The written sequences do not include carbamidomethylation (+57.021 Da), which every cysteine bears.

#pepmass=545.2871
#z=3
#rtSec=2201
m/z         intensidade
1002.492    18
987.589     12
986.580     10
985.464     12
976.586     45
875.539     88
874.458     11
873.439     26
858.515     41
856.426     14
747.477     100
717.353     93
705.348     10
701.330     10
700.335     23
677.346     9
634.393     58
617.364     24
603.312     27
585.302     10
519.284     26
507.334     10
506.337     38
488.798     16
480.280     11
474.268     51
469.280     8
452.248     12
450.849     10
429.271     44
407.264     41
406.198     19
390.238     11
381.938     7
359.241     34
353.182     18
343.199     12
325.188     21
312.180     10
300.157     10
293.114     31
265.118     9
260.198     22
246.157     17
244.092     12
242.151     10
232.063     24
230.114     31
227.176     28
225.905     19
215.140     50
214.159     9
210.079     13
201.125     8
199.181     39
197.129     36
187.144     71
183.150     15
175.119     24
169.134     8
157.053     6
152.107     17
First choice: ILYEIEGVNEDLAR
Match confidence: confident, 99%
Modifications: none | Calculated mass: 1632.8359 Da | Precursor mass error: +2.2 ppm | Intensity explained: 31% | Bond coverage: 11 of 13 | Neutral mass: 1632.839 Da | Order not shown by the fragments: G7-V8
What each peak is: 175.119 [y1], 199.181 [a2], 227.176 [b2], 246.157 [y2], 300.157 [int(IEG)], 359.241 [y3], 390.238 [b3], 406.198 [int(LYE)], 474.268 [y4], 519.284 [b4], 585.302 [y5-H2O], 603.312 [y5], 700.335 [y6-NH3], 717.353 [y6], 856.426 [y8-NH3], 873.439 [y8], 985.464 [y9-NH3], 1002.492 [y9]
Probable second peptide in the scan: LTQIQVFLK [z=2] - 215.140 [b2], 260.198 [y2], 343.199 [b3], 407.264 [y3], 506.337 [y4], 634.393 [y5], 747.477 [y6], 875.539 [y7], 976.586 [y8]

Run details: The enzyme used for digestion was trypsin. Fragmentation was carried out by HCD, with Q Exactive HF as the instrument.